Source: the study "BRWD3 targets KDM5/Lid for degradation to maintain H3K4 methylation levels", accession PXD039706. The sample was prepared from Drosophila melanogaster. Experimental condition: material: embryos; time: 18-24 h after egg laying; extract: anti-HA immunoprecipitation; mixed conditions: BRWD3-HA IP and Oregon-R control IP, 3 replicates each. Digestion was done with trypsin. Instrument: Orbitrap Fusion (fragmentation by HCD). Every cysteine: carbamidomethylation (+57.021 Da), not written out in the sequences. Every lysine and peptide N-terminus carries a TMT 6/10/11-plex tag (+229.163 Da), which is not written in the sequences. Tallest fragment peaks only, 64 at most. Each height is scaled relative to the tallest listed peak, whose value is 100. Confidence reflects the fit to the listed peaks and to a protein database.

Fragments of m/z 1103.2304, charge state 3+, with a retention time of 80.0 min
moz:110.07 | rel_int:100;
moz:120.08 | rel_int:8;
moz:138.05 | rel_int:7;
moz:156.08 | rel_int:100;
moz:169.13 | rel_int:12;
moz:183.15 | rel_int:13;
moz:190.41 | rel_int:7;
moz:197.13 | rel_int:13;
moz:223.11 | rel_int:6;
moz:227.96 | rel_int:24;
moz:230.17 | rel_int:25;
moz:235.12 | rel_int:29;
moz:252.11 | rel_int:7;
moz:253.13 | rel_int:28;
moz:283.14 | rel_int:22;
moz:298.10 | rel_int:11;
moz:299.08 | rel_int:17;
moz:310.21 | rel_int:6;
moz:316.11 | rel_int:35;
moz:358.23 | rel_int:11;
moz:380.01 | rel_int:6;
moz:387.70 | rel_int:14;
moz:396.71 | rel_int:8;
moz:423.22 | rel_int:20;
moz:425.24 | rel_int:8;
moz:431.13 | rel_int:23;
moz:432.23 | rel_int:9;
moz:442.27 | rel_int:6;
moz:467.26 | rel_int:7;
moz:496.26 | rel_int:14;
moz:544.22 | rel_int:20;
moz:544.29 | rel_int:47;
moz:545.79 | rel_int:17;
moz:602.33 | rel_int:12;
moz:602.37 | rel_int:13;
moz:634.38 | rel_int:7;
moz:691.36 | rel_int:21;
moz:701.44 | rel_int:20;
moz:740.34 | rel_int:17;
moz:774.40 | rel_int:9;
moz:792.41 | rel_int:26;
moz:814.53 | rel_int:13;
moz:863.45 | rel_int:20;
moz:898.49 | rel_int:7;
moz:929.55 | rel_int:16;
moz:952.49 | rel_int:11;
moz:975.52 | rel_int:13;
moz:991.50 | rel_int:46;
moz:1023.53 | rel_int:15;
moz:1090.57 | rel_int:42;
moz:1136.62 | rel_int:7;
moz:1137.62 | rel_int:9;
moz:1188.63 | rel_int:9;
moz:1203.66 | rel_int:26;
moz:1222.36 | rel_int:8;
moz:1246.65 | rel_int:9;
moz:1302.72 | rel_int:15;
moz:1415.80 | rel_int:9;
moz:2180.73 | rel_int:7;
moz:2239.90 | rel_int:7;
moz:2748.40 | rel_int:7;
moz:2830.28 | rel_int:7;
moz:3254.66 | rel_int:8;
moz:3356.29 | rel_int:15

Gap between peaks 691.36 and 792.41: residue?
The residue mass of threonine (T) is 101.05, which matches the gap of 101.05.

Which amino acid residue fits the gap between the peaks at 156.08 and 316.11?
The interval measures 160.03 and matches cysteine (C) with carbamidomethylation, residue mass 160.03.

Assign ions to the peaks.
{"156.08": "y1 +H", "316.11": "y2 +C", "431.13": "y3 +D", "544.22": "y4 +L", "740.34": "y6 +PV", "358.23": "b2 +GA", "544.29": "b4 +AD", "691.36": "b5 +F", "792.41": "b6 +T", "863.45": "b7 +A", "991.50": "b8 +Q", "1090.57": "b9 +V", "1203.66": "b10 +I", "1302.72": "b11 +V", "1415.80": "b12 +L", "298.10": "y2-H2O", "774.40": "b6-H2O", "169.13": "int. PV-CO", "197.13": "int. PV", "235.12": "int. HP", "252.11": "int. NH", "283.14": "int. PGQ", "310.21": "int. PVL", "425.24": "int. PVLD", "467.26": "int. PGQIA", "110.07": "immonium H", "120.08": "immonium F", "230.17": "intact tag"}

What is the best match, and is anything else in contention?
- GAADFTAQVIVLNHPGQIANGYTPVLDCH (near certain)